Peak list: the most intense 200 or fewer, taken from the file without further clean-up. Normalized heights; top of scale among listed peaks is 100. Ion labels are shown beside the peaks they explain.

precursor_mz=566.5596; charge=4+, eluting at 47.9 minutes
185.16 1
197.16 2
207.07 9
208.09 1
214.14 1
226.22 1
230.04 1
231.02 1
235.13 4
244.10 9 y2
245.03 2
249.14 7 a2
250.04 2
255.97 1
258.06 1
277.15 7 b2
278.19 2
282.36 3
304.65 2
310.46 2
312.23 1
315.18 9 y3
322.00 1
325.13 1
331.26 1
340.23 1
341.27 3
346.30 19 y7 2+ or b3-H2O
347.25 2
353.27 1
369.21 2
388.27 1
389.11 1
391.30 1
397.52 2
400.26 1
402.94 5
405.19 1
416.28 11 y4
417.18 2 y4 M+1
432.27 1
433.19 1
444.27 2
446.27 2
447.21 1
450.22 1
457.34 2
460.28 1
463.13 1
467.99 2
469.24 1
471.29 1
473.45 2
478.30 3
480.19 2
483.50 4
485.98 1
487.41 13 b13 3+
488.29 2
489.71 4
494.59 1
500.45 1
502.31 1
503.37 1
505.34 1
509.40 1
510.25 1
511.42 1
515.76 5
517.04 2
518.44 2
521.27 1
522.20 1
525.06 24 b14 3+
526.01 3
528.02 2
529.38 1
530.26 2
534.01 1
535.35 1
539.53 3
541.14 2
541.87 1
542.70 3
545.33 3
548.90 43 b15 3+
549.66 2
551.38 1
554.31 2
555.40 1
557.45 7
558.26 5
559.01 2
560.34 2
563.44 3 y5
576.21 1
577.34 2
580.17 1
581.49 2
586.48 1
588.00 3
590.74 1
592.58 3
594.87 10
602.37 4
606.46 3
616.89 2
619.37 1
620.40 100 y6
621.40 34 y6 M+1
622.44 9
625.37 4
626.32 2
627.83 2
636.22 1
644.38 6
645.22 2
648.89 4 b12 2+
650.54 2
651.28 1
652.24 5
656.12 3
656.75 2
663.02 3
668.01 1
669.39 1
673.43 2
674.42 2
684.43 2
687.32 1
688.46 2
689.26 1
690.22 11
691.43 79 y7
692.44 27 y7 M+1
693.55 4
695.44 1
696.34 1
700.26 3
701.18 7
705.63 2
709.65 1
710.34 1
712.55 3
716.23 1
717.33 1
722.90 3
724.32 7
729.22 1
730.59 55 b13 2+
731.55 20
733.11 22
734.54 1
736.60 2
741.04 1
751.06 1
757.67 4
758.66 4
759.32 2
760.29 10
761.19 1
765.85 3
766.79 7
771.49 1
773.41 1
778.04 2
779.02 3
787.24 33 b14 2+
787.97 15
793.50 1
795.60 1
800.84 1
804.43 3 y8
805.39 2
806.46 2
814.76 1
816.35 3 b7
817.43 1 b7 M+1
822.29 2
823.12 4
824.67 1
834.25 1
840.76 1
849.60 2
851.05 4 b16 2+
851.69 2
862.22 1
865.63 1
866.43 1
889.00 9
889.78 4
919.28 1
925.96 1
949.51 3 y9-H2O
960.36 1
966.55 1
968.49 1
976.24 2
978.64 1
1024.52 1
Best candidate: YISEHVSKPVVGYIAGFTAPK
Confidence in the match: 99%
Modified residues: none
Calculated monoisotopic mass: 2262.2049 Da
Bonds covered: 10 of 20
Protein: Succinate--CoA ligase [ADP-forming] subunit alpha (sucD, U1EX27)
Taxon: Cutibacterium granulosum
Observed mass: 2262.209 Da
Stretches of unproven order: Y1-I2, S3-S7, K8-G12, P20-K21

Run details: Sample species: Cutibacterium granulosum DSM 20700. The proteins underwent trypsin digestion. MS2 spectra: CID, acquired on Orbitrap Fusion Lumos. Fragment m/z values are accurate only to about 0.5.